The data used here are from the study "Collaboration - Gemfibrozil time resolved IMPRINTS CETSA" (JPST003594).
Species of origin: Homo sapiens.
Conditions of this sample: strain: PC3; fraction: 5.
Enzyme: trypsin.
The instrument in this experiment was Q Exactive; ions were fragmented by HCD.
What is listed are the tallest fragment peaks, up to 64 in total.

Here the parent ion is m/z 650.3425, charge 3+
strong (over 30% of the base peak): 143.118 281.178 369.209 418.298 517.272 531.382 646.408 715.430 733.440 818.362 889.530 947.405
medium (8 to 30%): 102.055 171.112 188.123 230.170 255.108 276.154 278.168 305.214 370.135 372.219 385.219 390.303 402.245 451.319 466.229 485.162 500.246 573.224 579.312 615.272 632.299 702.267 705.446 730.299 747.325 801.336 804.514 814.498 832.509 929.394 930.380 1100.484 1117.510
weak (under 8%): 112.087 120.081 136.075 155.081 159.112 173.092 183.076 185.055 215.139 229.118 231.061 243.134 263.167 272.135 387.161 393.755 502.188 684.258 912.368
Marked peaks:
* 102.055 = imm(E)
* 112.087 = imm(R-NH3)
* 143.118 = int(GI-CO)
* 171.112 = int(GI)
* 215.139 = int(IE-CO)
* 229.118 = y2-NH3+
* 231.061 = int(DD)
* 243.134 = int(IE)
* 272.135 = int(DR)
* 305.214 = cleaved tag
* 385.219 = y3-NH3+
* 387.161 = int(DDR)
* 390.303 = a1+
* 402.245 = y3+
* 418.298 = b1+
* 500.246 = y4-NH3+
* 502.188 = int(DDDR)
* 517.272 = y4+
* 531.382 = b2+
* 615.272 = y5-NH3+
* 632.299 = y5+
* 646.408 = b3+
* 705.446 = a4+
* 715.430 = b4-H2O+
* 730.299 = y6-NH3+
* 733.440 = b4+
* 747.325 = y6+
* 801.336 = y7-NH3+
* 804.514 = a5+
* 814.498 = b5-H2O+
* 818.362 = y7+
* 832.509 = b5+
* 889.530 = b6+
* 929.394 = y8-H2O+
* 930.380 = y8-NH3+
* 947.405 = y8+
* 1100.484 = y10-NH3+
* 1117.510 = y10+
Top hit: (+304.21)-ILDSVGIEADDDRLN, probability 99%
Modified residues: a TMTpro tag on the N-terminus; Formula: C76[13C]7H138N20[15N]2O31; Calculated monoisotopic mass: 1948.0074 Da; Error: -0.9 ppm; Intensity explained: 77%; Bonds covered: 12 of 14; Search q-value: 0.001; Organism: Homo sapiens; Precursor neutral mass: 1948.006 Da; Termini: one end was not made by the enzyme